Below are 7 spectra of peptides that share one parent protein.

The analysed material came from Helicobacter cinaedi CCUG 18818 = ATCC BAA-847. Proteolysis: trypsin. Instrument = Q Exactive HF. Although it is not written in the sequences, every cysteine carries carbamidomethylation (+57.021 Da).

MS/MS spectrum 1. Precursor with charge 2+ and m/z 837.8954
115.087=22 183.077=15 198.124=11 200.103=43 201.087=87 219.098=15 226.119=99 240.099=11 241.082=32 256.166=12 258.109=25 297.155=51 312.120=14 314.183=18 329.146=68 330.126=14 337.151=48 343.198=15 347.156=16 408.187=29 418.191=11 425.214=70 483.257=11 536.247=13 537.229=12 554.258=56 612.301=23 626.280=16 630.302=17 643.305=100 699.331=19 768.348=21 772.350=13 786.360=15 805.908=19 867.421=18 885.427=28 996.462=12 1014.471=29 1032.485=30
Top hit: AALSGTESSVEPQAQEA
Probability correct: 0.99
What each peak is: y6+ = 643.305, internal PQ = 226.119, y2-H2O+ = 201.087, internal PQAQ = 425.214, y3-H2O+ = 329.146, internal PQAQE = 554.258, internal PQA = 297.155, internal QA = 200.103, b11+ = 1032.485, b11-H2O+ = 1014.471, b10-H2O+ = 885.427, internal QE = 258.109, b7-H2O+ = 612.301, a2+ = 115.087, b8-H2O+ = 699.331, y6-NH3+ = 626.280, y3+ = 347.156, b9-H2O+ = 786.360, y2+ = 219.098, b4+ = 343.198, y7+ = 772.350, b3+ = 256.166, b6-H2O+ = 483.257, y4+ = 418.191, internal QE-H2O = 240.099, internal PQ-CO = 198.124

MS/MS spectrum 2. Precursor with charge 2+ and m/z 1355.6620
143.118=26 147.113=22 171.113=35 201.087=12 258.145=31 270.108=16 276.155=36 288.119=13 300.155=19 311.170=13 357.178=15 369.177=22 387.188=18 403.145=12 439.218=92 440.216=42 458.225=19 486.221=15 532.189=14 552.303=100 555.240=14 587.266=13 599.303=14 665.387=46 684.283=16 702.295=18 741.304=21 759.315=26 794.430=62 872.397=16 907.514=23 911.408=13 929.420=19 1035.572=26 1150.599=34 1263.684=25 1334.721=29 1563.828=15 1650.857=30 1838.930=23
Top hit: AVESAEDGLGMSTQALDQIEILYEK
Probability correct: 0.99
What each peak is: y4+ = 552.303, y3+ = 439.218, y6+ = 794.430, y5+ = 665.387, b5-H2O+ = 440.216, y2+ = 276.155, b2+ = 171.113, y9+ = 1150.599, y2-H2O+ = 258.145, y14+ = 1650.857, y11+ = 1334.721, y8+ = 1035.572, a2+ = 143.118, b8+ = 759.315, y10+ = 1263.684, y16+ = 1838.930, y7+ = 907.514, b4-H2O+ = 369.177, y1+ = 147.113, b8-H2O+ = 741.304, b10+ = 929.420, b3+ = 300.155, b5+ = 458.225, b7+ = 702.295, b4+ = 387.188, b7-H2O+ = 684.283, b9+ = 872.397, internal ESA-H2O = 270.108, internal DQIE = 486.221, y13+ = 1563.828, internal LDQ = 357.178, b10-H2O+ = 911.408, internal ESA = 288.119, b6+ = 587.266, internal AE = 201.087, internal SAED = 403.145

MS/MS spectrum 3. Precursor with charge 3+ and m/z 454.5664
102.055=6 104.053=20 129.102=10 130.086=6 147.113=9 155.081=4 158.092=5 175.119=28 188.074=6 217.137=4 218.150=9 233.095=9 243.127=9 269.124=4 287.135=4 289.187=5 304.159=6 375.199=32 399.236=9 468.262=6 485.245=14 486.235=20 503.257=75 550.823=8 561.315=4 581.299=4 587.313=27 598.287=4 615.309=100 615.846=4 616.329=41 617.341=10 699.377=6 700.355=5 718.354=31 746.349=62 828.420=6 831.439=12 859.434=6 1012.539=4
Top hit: RLESEMIQAER
Probability correct: 0.99
What each peak is: b5+ = 615.309, y4+ = 503.257, b6+ = 746.349, y3+ = 375.199, a6+ = 718.354, y1+ = 175.119, a5+ = 587.313, imm M = 104.053, y4-NH3+ = 486.235, y4-H2O+ = 485.245, a7+ = 831.439, y4-H2O++ = 243.127, b3+ = 399.236, imm E = 102.055, b7+ = 859.434, y2+ = 304.159, y1-NH3+ = 158.092, b5-NH3+ = 598.287, y2-NH3+ = 287.135

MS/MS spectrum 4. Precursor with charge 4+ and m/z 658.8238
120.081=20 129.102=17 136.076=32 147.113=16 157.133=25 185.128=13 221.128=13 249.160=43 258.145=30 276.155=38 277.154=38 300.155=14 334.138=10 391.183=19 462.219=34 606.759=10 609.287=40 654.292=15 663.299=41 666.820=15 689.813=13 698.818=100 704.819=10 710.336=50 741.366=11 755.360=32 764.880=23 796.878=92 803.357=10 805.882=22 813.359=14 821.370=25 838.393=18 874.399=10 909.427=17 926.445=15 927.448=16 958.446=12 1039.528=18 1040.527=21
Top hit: ALDAFHM(+15.99)GVHTEAITLAQTFADEK
Probability correct: 0.99
What each peak is: b13++ = 698.818, b15-H2O++ = 796.878, y6+ = 710.336, b12++ = 663.299, y5+ = 609.287, y2+ = 276.155, y4+ = 462.219, b14++ = 755.360, y2-H2O+ = 258.145, y7-NH3+ = 821.370, a2+ = 157.133, b15++ = 805.882, imm F = 120.081, y3+ = 391.183, y7+ = 838.393, y8+ = 909.427, y1-H2O+ = 129.102, y1+ = 147.113, b12-H2O++ = 654.292, b3+ = 300.155, b13-H2O++ = 689.813, b2+ = 185.128, b9+ = 958.446, internal DAF = 334.138

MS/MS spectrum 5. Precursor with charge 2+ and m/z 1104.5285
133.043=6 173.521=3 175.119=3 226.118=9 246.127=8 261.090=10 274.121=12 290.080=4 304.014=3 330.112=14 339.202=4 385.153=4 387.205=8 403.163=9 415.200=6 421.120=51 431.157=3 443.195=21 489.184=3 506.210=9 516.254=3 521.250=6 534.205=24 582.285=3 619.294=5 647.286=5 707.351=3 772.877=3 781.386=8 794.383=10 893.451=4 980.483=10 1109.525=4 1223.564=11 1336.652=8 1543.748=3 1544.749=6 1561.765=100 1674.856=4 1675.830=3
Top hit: MECLIPQLNESVSSVSCVR
Probability correct: 0.99
What each peak is: y14+ = 1561.765, b3+ = 421.120, b4+ = 534.205, internal CL = 274.121, y11+ = 1223.564, y7+ = 794.383, b2+ = 261.090, y9+ = 980.483, a4+ = 506.210, internal PQ = 226.118, internal ECL = 403.163, internal CLI = 387.205, internal CL-CO = 246.127, y14++ = 781.386, y12+ = 1336.652, imm C(cam) = 133.043, y4+ = 521.250, y14-NH3+ = 1544.749, a5+ = 619.294, b5+ = 647.286, internal ECL-H2O = 385.153, y10+ = 1109.525, y15+ = 1674.856, internal IPQ = 339.202, internal EC = 290.080, y8+ = 893.451, y14-H2O+ = 1543.748, internal PQLNE = 582.285, y1+ = 175.119, y6+ = 707.351, y14-NH3++ = 772.877

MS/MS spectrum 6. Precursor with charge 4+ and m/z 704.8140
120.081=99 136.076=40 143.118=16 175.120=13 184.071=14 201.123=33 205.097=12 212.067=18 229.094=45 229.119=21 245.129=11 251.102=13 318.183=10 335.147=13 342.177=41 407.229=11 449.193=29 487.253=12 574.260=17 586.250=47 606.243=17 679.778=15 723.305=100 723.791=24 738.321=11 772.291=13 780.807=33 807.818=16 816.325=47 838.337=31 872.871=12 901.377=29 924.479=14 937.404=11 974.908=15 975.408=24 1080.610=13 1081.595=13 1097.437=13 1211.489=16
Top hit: NNLYSYIFGLADSFNCVDHHNCR
Probability correct: 0.99
What each peak is: y5+ = 723.305, imm F = 120.081, y13++ = 816.325, y4+ = 586.250, b2+ = 229.094, b3+ = 342.177, imm Y = 136.076, y12++ = 780.807, y6+ = 838.337, y3+ = 449.193, y15++ = 901.377, y16++ isotope = 975.408, b2-NH3+ = 212.067, b5-H2O+ = 574.260, y9++ = 606.243, y9+ = 1211.489, y13-NH3++ = 807.818, y16++ = 974.908, y10++ = 679.778, y8+ = 1097.437, y12-NH3++ = 772.291, internal YS = 251.102, y2+ = 335.147, y1+ = 175.120, internal FG = 205.097, y14++ = 872.871, y7+ = 937.404, internal IFG = 318.183

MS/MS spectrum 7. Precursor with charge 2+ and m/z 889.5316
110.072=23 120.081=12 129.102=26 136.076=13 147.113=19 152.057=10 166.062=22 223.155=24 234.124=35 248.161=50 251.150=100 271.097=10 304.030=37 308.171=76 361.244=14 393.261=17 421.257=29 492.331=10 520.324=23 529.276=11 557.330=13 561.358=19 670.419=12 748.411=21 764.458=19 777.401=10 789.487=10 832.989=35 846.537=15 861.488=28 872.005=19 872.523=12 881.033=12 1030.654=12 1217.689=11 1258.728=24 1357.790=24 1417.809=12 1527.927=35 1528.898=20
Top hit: LHGIVNNLKLDSLITK
Probability correct: 0.99
What each peak is: b2+ = 251.150, b3+ = 308.171, y2+ = 248.161, y15++ = 832.989, y14+ = 1527.927, b4+ = 421.257, b8+ = 861.488, y1-H2O+ = 129.102, a2+ = 223.155, y12+ = 1357.790, y11+ = 1258.728, b5+ = 520.324, imm H = 110.072, b7+ = 748.411, y5+ = 561.358, y14++ = 764.458, y1+ = 147.113, a4+ = 393.261, y3+ = 361.244, b13+ = 1417.809, y9+ = 1030.654, b11+ = 1217.689, a5+ = 492.331

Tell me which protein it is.
Hemolysin secretion protein (HCBAA847_2012, A0AAI8MNZ3).

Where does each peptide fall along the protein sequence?
MECLIPQLNESVSSVSCVR (62-80), AVESAEDGLGMSTQALDQIEILYEK (149-173), LHGIVNNLKLDSLITK (282-297), NNLYSYIFGLADSFNCVDHHNCR (321-343), ALDAFHMGVHTEAITLAQTFADEK (365-388), RLESEMIQAER (431-441), AALSGTESSVEPQAQEA (444-460).

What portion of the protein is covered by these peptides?
135 out of 460 residues (29%).